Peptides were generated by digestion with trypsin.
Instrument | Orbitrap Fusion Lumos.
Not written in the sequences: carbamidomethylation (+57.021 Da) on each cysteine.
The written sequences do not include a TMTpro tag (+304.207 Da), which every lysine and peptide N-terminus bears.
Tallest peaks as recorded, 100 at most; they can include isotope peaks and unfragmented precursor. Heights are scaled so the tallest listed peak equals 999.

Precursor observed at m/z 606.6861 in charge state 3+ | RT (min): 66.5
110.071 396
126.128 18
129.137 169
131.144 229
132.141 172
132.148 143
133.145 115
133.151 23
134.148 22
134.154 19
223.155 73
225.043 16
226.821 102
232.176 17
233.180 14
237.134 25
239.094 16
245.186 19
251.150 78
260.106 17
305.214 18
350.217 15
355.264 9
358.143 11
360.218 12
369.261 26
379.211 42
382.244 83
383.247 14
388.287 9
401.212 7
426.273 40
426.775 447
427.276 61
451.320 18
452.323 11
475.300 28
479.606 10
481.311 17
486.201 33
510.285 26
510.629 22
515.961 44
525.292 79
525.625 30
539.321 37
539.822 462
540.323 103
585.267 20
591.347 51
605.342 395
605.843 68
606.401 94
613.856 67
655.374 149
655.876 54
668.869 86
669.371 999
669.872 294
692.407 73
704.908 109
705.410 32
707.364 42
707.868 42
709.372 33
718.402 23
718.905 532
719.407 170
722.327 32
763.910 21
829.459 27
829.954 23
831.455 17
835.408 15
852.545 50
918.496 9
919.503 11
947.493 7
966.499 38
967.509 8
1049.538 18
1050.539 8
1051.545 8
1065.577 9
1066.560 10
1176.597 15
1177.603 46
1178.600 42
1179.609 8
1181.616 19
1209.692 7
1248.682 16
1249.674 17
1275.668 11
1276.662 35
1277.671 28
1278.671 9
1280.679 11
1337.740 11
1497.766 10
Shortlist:
1) KDPEMQVHIL, very strong, 99%
Calculated mass: 1817.0366 Da
Error: -0.1 ppm
Cleavages seen: 7 of 9
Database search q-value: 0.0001
Precursor neutral mass: 1817.036 Da
Residues the ladder does not order: M5-Q6
Ions assigned: immonium H at 110.071; reporter ion at 126.128; reporter ion at 129.137; reporter ion at 131.144; reporter ion at 132.141; reporter ion at 132.148; reporter ion at 133.145; reporter ion at 133.151; reporter ion at 134.148; reporter ion at 134.154; internal HI-28 at 223.155; internal VH at 237.134; y_2 at 245.186; internal HI at 251.150; internal MQ at 260.106; intact tag at 305.214; internal VHI at 350.217; internal PEM at 358.143; b_1^2 at 369.261; y_3 at 382.244; y_3 iso1 at 383.247; b_2^2 at 426.775; b_2^2 iso1 at 427.276; b_3^2 at 475.300; y_4 at 481.311; internal PEMQ at 486.201; b_4^2 at 539.822; b_4^2 iso1 at 540.323; internal PEMQV at 585.267; b_6^2 at 669.371; b_6^2 iso1 at 669.872; b_7^2 at 718.905; b_7^2 iso1 at 719.407; internal PEMQVH at 722.327; b_2 at 852.545; y_8 at 966.499; y_8 iso1 at 967.509; b_6 at 1337.740